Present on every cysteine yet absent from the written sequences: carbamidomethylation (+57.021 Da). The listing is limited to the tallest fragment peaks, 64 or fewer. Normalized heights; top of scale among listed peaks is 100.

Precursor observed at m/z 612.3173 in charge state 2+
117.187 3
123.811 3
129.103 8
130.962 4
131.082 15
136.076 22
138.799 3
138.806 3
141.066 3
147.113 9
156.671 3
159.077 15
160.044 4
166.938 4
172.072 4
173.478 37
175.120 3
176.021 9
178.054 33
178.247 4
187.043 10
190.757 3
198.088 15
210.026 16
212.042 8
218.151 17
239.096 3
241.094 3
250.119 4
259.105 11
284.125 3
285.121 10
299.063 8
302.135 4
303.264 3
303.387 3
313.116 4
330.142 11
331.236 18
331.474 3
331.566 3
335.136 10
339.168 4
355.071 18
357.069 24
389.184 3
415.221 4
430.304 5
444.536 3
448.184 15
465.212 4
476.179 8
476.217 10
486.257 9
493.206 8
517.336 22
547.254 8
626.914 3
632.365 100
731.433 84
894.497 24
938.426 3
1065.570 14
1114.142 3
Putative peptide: ASGNYVN(+0.98)SVLAK (confident)
Elemental formula: C53H86N14O19
Monoisotopic mass: 1222.6194 Da
Cleavages seen: 9 of 11
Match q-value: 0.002
Species: Nitratidesulfovibrio vulgaris
Precursor neutral mass: 1222.620 Da
Stretches of unproven order: A1-S2, G3-N4
Assigned peaks: 147.113 (y1) | 218.151 (y2) | 331.236 (y3) | 430.304 (y4) | 517.336 (y5) | 632.365 (y6) | 731.433 (y7) | 894.497 (y8) | 1065.570 (y10) | 159.077 (b2) | 330.142 (b4) | 493.206 (b5) | 129.103 (y1-18) | 141.066 (b2-18) | 198.088 (b3-18) | 313.116 (b4-17) | 476.179 (b5-17) | 131.082 (a2) | 465.212 (a5) | 172.072 (internal-GN) | 241.094 (internal-SGN-18) | 259.105 (internal-SGN) | 284.125 (internal-VN(+0.98)S-18) | 302.135 (internal-VN(+0.98)S) | 335.136 (internal-GNY) | 415.221 (internal-N(+0.98)SVL) | 136.076 (Imm-Y)

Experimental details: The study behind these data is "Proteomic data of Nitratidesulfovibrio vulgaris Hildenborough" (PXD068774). Sample species: Nitratidesulfovibrio vulgaris str. Hildenborough. The sample: strain: Hildenborough DSM 644; material: whole cell pellet; treatment: no sulfamethoxazole; dose: 0 µM; medium: hydrogen, acetate, sulfate; time: day 31, late stationary phase; extract: tryptic digest of crude extract. The protein sample was treated with trypsin for digestion. Setup: Orbitrap Fusion, HCD.